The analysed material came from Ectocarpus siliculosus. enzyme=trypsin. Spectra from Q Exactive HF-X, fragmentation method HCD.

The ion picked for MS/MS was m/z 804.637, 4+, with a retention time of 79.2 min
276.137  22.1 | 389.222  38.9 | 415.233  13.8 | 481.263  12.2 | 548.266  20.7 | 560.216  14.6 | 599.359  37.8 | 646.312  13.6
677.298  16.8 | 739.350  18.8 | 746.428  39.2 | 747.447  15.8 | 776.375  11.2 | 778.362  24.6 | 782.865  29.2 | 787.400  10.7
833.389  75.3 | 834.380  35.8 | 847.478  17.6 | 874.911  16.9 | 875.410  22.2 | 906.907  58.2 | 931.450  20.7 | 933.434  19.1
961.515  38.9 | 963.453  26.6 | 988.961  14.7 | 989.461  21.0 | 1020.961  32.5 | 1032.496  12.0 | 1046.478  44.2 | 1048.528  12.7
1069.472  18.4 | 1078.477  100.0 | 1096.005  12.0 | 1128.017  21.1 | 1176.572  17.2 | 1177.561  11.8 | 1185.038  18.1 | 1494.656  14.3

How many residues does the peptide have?
The peptide is 28 residues long.

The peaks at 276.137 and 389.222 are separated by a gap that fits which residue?
The gap comes to 113.085. The residue that fits is leucine or isoleucine (L/I), residue mass 113.084.

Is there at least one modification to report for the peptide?
Yes, specifically oxidation on M1 and oxidation on M13.

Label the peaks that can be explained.
548.266 y6+ | 778.362 y8+ | 1176.572 y11+ | 646.312 y12++ | 739.350 y13++ | 782.865 y14++ | 833.389 y15++ | 906.907 y16++ | 963.453 y17++ | 1020.961 y18++ | 1078.477 y19++ | 1128.017 y20++ | 1185.038 y21++ | 276.137 b2+ | 389.222 b3+ | 599.359 b5+ | 746.428 b6+ | 847.478 b7+ | 961.515 b8+ | 481.263 b8++ | 874.911 y16-CH4SO++ | 931.450 y17-CH4SO++ | 988.961 y18-CH4SO++ | 1046.478 y19-CH4SO++ | 1069.472 y19-H2O++ | 1096.005 y20-CH4SO++ | 415.233 b7-H2O++ | 875.410 y16-CH4SO++ isotope | 989.461 y18-CH4SO++ isotope

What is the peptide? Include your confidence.
M[Oxidation]KLPLFTNVDDLM[Oxidation]TSWDRLETEGGSEAK
Estimated confidence: 0.99

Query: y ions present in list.
y6, y8, y11, y12, y13, y14, y15, y16, y17, y18, y19, y20 and y21.

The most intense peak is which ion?
At m/z 1078.477 the ion is y19++, which denotes the last 19 residues (DDLMTSWDRLETEGGSEAK), charge 2+.